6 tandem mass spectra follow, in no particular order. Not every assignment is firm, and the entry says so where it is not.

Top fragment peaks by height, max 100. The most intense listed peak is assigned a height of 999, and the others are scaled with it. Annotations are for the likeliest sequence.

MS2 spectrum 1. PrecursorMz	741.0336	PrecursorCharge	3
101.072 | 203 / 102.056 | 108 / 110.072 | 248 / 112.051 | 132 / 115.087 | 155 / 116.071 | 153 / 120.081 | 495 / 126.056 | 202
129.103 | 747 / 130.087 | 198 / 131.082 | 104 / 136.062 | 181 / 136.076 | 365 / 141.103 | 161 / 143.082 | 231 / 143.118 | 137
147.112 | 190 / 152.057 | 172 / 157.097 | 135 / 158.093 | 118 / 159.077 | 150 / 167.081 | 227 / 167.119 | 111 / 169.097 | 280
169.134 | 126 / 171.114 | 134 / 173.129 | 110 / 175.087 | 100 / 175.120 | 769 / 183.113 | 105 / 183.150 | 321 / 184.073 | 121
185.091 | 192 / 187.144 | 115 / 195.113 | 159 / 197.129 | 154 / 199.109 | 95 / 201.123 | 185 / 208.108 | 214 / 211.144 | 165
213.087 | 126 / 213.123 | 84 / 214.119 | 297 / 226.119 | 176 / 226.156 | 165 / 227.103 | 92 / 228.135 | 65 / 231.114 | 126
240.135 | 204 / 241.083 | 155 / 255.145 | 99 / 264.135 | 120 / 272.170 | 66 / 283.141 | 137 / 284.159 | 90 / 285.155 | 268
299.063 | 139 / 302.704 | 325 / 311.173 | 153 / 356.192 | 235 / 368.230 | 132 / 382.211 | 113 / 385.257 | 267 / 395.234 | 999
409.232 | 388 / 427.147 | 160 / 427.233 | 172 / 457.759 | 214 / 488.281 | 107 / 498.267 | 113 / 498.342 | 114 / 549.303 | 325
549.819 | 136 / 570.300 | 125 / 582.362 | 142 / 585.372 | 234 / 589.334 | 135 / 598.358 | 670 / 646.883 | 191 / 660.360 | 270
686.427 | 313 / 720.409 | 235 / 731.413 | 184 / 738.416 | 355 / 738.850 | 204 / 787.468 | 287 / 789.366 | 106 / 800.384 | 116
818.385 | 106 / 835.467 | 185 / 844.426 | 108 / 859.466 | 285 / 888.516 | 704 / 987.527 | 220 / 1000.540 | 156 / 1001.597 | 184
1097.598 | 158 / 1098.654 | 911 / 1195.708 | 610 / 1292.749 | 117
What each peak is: 175.12 y1; 214.12 b3; 859.47 y9; 660.36 y6; 285.16 b4; 356.19 b5; 143.08 b2; 987.53 y10; 101.07 Q immonium; 731.41 y7; 427.23 b6; 195.11 y3++; 115.09 a2; 589.33 y5; 158.09 y1-NH3; 498.27 b7; 488.28 y4
Call: AAAAAAAAQGAAS(ph)AVQGAAATVVDR as its M+1 isotope
Confidence: 98%
Taxon: Neurospora crassa
Neutral mass: 2220.079 Da (M+1 peak)
Order not shown by the fragments: A8-V15, G17-A18, V23-D24

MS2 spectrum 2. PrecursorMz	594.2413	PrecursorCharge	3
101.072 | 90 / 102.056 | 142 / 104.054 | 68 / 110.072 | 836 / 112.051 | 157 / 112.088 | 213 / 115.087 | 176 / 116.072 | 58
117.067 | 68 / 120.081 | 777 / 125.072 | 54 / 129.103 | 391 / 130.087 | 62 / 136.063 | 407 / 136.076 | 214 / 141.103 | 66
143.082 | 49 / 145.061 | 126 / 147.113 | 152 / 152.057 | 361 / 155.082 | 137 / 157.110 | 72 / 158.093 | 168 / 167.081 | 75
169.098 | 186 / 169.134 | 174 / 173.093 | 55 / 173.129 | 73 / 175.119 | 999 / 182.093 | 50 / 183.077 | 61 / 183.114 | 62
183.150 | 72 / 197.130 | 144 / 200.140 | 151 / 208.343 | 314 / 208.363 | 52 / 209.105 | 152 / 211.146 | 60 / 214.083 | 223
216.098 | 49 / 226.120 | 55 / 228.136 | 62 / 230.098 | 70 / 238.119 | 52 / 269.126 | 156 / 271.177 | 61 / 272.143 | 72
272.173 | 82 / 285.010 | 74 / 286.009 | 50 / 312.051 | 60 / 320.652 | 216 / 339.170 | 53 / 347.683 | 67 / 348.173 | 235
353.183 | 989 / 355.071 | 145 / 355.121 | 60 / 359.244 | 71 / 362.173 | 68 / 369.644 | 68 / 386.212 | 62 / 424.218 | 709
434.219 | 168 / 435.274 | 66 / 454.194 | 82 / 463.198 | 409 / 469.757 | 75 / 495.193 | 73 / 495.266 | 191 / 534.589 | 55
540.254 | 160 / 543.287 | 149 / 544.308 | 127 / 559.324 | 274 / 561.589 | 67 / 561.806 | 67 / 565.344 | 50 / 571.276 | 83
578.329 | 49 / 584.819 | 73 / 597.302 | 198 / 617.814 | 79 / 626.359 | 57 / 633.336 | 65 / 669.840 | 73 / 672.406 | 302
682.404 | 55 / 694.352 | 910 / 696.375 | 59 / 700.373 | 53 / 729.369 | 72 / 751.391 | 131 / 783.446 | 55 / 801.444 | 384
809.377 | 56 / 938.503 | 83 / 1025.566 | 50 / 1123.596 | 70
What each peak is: 175.12 y1; 694.35 y6; 110.07 H immonium; 320.65 b6-H3PO4++; 136.08 Y immonium; 112.09 R-NH3 immonium; 597.30 y5; 158.09 y1-NH3; 434.22 b4; 571.28 b5; 495.19 b9-H3PO4++; 157.11 y1-H2O; 369.64 b6++; 104.05 M immonium; 561.59 p-H3PO4+++; 347.68 y6++; 809.38 y7; 339.17 y6-NH3++
Call: RYGGHS(ph)M(ox)SDPGTTYR
Confidence: 95%
Taxon: Neurospora crassa
Neutral mass: 1779.702 Da
Order not shown by the fragments: R1-G4, M7-S8, G11-Y14

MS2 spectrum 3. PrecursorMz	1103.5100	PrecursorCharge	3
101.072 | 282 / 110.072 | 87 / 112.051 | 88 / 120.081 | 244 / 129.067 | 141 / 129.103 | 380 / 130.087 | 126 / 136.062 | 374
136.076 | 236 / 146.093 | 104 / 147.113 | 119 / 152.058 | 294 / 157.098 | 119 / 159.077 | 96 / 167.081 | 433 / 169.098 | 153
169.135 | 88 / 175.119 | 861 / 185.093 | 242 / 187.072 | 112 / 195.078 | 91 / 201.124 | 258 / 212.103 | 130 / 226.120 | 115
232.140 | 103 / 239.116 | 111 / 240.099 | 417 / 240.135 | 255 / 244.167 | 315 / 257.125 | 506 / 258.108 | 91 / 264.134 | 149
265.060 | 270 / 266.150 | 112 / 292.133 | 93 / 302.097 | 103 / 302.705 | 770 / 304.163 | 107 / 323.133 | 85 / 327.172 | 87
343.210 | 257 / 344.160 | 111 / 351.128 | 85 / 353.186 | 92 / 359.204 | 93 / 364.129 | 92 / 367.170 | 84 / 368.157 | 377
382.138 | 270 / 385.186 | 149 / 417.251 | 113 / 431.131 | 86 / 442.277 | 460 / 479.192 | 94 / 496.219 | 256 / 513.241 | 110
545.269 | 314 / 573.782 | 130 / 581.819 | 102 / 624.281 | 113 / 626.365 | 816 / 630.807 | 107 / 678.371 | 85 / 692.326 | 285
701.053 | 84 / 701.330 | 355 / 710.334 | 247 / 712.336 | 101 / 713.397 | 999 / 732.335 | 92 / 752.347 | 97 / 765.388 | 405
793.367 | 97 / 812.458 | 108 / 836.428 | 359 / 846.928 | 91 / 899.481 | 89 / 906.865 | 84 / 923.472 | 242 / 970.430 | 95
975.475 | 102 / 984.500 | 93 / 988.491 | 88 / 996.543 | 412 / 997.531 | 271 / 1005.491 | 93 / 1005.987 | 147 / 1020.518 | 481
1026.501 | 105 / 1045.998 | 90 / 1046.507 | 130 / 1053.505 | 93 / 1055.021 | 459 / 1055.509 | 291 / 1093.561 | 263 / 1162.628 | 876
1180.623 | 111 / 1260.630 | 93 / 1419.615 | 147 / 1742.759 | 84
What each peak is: 713.40 y7; 1162.63 y12-H3PO4; 175.12 y1; 626.37 y6; 442.28 y4; 996.54 y10; 101.07 Q immonium; 240.14 b3-H2O; 136.08 Y immonium; 385.19 internal QQQ; 513.24 internal QQQQ; 812.46 y8; 630.81 y12++; 232.14 y2; 581.82 y12-H3PO4++; 712.34 y13++; 970.43 b9-H2O; 732.34 b7; 899.48 y9; 327.17 b4-H2O
Call: GSISQQMQQQQQQQQQYPS(ph)PSVSPSPLGR as its M+1 isotope
Confidence: 90%
Taxon: Neurospora crassa
Neutral mass: 3307.508 Da (M+1 peak)
Order not shown by the fragments: G1-M7, P18-S19, P24-S25, P26-L27

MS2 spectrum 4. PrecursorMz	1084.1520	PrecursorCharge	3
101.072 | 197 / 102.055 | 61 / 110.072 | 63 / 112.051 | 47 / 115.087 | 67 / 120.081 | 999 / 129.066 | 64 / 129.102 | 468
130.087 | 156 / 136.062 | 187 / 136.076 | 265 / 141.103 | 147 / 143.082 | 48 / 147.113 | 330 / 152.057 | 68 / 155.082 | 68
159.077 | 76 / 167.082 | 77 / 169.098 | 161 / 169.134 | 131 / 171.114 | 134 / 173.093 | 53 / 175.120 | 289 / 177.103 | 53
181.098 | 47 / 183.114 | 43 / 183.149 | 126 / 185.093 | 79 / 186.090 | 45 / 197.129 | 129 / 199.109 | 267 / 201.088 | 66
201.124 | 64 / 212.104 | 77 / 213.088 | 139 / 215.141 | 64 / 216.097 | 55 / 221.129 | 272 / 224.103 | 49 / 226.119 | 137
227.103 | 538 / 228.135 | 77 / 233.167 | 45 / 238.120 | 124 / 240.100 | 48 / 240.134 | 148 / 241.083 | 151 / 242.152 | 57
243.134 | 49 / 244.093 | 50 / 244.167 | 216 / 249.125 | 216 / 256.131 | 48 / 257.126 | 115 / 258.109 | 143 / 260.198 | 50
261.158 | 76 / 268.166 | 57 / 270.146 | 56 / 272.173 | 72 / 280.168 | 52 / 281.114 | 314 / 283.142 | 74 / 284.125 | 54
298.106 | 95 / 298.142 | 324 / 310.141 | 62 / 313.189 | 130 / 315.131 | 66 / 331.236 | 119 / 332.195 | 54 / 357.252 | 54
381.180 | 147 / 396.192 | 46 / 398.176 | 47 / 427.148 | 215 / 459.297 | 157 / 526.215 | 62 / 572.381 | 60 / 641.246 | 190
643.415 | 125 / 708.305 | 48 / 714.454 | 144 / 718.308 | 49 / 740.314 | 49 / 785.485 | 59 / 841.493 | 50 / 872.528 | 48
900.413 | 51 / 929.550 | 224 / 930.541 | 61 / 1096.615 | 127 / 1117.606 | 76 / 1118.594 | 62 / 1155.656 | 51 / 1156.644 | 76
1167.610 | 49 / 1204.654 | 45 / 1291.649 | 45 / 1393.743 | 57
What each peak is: 120.08 F immonium; 129.10 y1-H2O; 147.11 y1; 298.14 internal PEA; 221.13 a2; 136.08 Y immonium; 929.55 y10; 249.13 b2; 101.07 Q immonium; 459.30 y4; 130.09 y1-NH3; 714.45 y7; 313.19 internal ALQ; 643.42 y6; 331.24 y3; 1117.61 y12; 102.06 E immonium; 572.38 y5; 785.49 y8; 216.10 internal GSA; 260.20 y2; 872.53 y9; 398.18 internal FYS; 1204.65 y13; 1291.65 y14
Call: TFYSSSAFS(ph)PSSETPEATSSGMGSAAALQALK as its M+2 isotope
Confidence: 25%
Close rivals: TFYS(ph)SSAFSPSSETPEATSSGMGSAAALQALK as its M+2 isotope (confidence 10%); TFYSS(ph)SAFSPSSETPEATSSGMGSAAALQALK as its M+2 isotope (confidence 10%); TFYSSS(ph)AFSPSSETPEATSSGMGSAAALQALK as its M+2 isotope (confidence 10%); something unlisted (confidence 45%)
Neutral mass: 3249.434 Da (M+2 peak)

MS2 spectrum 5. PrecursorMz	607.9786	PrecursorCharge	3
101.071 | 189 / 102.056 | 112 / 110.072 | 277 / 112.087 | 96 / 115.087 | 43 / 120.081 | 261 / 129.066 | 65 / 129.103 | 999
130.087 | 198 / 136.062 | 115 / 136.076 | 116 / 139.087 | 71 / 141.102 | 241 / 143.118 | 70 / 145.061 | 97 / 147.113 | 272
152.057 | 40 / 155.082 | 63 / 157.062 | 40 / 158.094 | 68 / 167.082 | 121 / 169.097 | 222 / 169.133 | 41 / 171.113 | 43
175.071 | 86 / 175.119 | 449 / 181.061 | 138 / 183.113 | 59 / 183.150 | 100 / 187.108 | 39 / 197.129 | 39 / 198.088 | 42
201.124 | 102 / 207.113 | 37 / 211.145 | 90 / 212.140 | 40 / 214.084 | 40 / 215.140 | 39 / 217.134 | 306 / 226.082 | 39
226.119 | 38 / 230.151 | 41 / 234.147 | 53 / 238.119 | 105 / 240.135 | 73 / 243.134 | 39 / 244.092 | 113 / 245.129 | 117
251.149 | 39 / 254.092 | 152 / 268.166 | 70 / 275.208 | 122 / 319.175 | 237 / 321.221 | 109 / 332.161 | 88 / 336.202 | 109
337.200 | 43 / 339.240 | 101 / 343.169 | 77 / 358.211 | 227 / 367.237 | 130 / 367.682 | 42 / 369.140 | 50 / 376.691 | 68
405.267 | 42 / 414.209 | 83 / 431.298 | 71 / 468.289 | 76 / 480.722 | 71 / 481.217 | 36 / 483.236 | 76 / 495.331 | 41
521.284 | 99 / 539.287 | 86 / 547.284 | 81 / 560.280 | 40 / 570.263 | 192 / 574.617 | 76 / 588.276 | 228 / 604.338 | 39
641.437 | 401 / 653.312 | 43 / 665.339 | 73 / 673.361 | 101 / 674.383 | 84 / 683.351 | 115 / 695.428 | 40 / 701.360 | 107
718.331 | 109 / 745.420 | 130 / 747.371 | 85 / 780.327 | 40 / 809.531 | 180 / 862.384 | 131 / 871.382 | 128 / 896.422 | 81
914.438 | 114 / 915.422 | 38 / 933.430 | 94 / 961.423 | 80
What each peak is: 129.10 y1-H2O; 641.44 y6; 147.11 y1; 588.28 b6; 130.09 y1-NH3; 570.26 b6-H2O; 809.53 y8; 367.24 internal PLGV; 275.21 y2; 683.35 b7-H2O; 914.44 b10-H3PO4; 102.06 E immonium; 321.22 y6++; 701.36 b7; 673.36 a7; 112.09 R-NH3 immonium; 414.21 b4; 343.17 b3; 468.29 y10-H3PO4++; 483.24 b5-H2O; 431.30 y4; 268.17 internal PLG; 405.27 y8++; 495.33 internal PLGVK; 560.28 a6
Call: RGEASSISGS(ph)PAPLGVKK as its M+1 isotope
Confidence: 90%
Close rivals: RGEASSIS(ph)GSPAPLGVKK as its M+1 isotope (confidence 5%)
Taxon: Neurospora crassa
Neutral mass: 1820.914 Da (M+1 peak)
Order not shown by the fragments: R1-E3, S8-S10, P11-A12, P13-L14, G15-V16

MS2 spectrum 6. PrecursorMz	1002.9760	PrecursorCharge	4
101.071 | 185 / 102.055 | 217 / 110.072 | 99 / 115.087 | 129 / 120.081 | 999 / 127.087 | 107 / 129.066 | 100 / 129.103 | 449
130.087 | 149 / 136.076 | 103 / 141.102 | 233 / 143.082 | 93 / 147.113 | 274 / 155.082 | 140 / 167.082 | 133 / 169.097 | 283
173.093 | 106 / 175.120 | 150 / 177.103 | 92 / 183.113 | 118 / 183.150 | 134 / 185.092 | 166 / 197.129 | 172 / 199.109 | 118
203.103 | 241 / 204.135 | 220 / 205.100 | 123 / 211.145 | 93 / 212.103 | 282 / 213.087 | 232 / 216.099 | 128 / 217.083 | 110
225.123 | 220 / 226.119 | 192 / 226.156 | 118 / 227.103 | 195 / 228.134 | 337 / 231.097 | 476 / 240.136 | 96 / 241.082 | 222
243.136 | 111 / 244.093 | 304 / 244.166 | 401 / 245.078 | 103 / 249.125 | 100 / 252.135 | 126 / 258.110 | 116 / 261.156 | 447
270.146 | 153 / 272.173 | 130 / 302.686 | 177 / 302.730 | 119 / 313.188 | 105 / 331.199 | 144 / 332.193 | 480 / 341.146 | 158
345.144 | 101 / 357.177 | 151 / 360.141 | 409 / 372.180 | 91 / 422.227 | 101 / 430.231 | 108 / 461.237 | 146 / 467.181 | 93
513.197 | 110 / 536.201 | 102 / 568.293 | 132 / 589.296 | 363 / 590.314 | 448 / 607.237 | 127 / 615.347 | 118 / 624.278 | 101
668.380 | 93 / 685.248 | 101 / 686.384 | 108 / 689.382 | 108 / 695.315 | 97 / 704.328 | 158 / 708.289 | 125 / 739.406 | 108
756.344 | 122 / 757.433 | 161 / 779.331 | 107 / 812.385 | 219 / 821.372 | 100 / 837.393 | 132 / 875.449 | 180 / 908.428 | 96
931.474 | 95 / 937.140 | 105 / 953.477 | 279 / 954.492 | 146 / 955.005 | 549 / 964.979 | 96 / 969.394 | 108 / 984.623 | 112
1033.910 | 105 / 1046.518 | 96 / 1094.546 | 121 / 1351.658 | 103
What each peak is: 231.10 b2; 129.10 y1-H2O; 360.14 b3; 244.17 y2; 228.13 y5-H3PO4++; 147.11 y1; 203.10 a2; 213.09 b2-H2O; 102.06 E immonium; 270.15 internal TAP; 130.09 y1-NH3; 837.39 y9; 252.14 internal TAP-H2O; 756.34 b7-H2O; 1094.55 b20++; 226.16 y2-H2O; 739.41 y9-H3PO4; 313.19 y3-H3PO4; 1351.66 b26++; 624.28 y6; 695.32 y7; 240.14 internal APA; 1046.52 y32+++; 908.43 y10; 668.38 y8-H3PO4; 372.18 internal EEI
Call: TEEIETAPAPEPEAERRPSPAAATAEPATEAAAAAAAS(ph)PK as its M+1 isotope
Confidence: 85%
Close rivals: something unlisted (confidence 15%)
Taxon: Neurospora crassa
Neutral mass: 4007.875 Da (M+1 peak)
Order not shown by the fragments: T1-E2, I4-P8, A9-P20, A21-E26, P27-E30, A35-S38

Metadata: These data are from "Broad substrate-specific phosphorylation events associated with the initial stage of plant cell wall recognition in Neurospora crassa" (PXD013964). The sample originates from Neurospora crassa. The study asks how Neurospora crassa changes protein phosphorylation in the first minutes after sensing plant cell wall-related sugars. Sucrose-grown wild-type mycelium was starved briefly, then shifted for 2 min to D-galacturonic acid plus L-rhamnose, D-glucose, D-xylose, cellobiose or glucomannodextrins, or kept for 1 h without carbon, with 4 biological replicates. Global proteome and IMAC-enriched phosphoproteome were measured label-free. Peptides were generated by digestion with trypsin. The instrument in this experiment was Q Exactive.